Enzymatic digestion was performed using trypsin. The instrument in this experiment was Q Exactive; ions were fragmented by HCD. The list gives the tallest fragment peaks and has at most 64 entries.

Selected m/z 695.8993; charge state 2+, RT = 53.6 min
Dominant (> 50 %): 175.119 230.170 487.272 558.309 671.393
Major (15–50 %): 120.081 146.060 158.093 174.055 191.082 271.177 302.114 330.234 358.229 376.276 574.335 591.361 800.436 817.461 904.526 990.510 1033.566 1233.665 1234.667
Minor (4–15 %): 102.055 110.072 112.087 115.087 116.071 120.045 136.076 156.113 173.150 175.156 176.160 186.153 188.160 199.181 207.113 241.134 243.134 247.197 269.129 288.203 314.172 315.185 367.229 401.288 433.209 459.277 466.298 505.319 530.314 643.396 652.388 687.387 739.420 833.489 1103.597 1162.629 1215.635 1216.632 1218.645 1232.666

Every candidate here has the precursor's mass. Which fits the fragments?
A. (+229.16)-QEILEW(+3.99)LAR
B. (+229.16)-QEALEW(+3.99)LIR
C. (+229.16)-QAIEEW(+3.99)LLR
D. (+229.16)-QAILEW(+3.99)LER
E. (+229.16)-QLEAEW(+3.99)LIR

Chosen: B ((+229.16)-QEALEW(+3.99)LIR). How many b and y ions match? 5 for A, 14 for B, 10 for C, 3 for D and 10 for E.

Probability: 90%
What each peak is:
mz,ion
175.119,y1+
230.170,cleaved tag
558.309,b3+
671.393,b4+
487.272,b2+
990.510,b6+
574.335,y4-NH3+
358.229,b1+
800.436,b5+
591.361,y4+
330.234,a1+
904.526,y7+
1033.566,y8+
158.093,y1-NH3+
271.177,y2-NH3+
459.277,a2+
102.055,immonium E
288.203,y2+
243.134,int. LE
112.087,immonium R-NH3
643.396,a4+
1103.597,b7+
833.489,y6+
433.209,int. LEW(+3.99)
687.387,p-NH3++
530.314,a3+
401.288,y3+
314.172,int. EAL